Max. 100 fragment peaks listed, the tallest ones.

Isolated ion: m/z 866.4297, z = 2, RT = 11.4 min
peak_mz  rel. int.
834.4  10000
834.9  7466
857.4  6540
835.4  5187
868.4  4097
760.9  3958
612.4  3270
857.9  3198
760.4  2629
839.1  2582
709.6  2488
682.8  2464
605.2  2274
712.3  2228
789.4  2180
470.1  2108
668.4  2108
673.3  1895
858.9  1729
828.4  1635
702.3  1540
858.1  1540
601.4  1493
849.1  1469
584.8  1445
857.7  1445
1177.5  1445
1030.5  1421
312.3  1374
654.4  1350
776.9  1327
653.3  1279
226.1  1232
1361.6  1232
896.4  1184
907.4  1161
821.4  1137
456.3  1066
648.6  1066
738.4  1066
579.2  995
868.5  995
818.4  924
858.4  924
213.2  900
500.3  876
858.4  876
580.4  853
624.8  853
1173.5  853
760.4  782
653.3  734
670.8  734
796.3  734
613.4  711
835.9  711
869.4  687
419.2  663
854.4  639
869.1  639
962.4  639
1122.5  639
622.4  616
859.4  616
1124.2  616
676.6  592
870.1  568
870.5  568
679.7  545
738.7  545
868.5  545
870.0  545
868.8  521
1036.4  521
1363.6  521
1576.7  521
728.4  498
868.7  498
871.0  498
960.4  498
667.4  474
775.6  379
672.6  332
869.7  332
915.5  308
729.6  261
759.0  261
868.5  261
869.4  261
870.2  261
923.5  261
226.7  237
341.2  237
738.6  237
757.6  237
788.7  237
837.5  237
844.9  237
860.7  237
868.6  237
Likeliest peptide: VLVDKM[Oxidation]DSTDQISKH (99%)
Explained intensity: 22%
Bonds covered: 11 of 14
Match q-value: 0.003
Neutral mass: 1730.845 Da
Termini: one end was not made by the enzyme
Order taken from the database: V1-L2, T9-D10, S13-K14
Assignments: 612.4 [y5]; 828.4 [y7]; 915.5 [y8]; 1030.5 [y9]; 1177.5 [y10]; 653.3 [y11++]; 760.4 [y13++]; 213.2 [b2]; 312.3 [b3]; 702.3 [b6]; 624.8 [b11++]; 1361.6 [b12]; 1576.7 [b14]; 789.4 [a7 or b14++]; 857.4 [parent-H2O++]; 613.4 [y5 isotope]

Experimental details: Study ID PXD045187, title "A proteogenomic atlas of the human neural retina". The sample analysed here came from Homo sapiens. The sample: material: neural retina; clinical group: healthy (no visual impairment). Digestion of the proteins employed chymotrypsin. Instrument for these spectra: timsTOF Pro 2. Expect fragment mass errors of up to 0.5 m/z.